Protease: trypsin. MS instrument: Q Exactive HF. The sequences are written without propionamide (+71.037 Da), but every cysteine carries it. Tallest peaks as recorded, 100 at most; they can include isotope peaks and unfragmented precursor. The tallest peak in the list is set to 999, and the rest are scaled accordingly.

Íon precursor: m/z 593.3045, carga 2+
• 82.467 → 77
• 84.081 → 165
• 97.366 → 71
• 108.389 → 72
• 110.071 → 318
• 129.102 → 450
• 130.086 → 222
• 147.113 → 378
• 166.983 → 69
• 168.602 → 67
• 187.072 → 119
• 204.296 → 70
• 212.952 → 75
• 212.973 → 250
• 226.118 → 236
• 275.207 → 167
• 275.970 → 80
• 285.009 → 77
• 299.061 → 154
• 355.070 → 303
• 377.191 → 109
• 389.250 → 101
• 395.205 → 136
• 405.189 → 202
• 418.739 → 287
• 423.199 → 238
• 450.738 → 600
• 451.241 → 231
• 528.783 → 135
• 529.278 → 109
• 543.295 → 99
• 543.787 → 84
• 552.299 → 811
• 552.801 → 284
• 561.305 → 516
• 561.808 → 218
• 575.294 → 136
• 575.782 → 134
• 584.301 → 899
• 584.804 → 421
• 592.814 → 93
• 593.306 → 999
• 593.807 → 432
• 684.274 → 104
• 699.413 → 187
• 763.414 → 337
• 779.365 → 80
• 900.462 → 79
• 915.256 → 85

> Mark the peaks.
147.113 y1; 275.207 y2; 389.250 y3; 763.414 y7; 900.462 y8; 450.738 y8(2+); 528.783 y10(2+); 187.072 b2; 423.199 b4; 684.274 b7; 129.102 y1-H2O; 130.086 y1-NH3; 699.413 y7-CH4SO; 418.739 y8-CH4SO(2+); 405.189 b4-H2O; 395.205 a4; 561.305 prec-CH4SO(2+); 584.301 prec-H2O(2+); 593.306 prec(2+); 84.081 imm(K-NH3); 110.071 imm(H); 451.241 y8(2+) M+1; 561.808 prec-CH4SO(2+) M+1; 584.804 prec-H2O(2+) M+1; 593.807 prec(2+) M+1

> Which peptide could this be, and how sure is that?
EGVHGGM(+15.99)INKK (confidence 99%)

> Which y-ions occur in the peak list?
y1, y2, y3, y7, y8 and y10.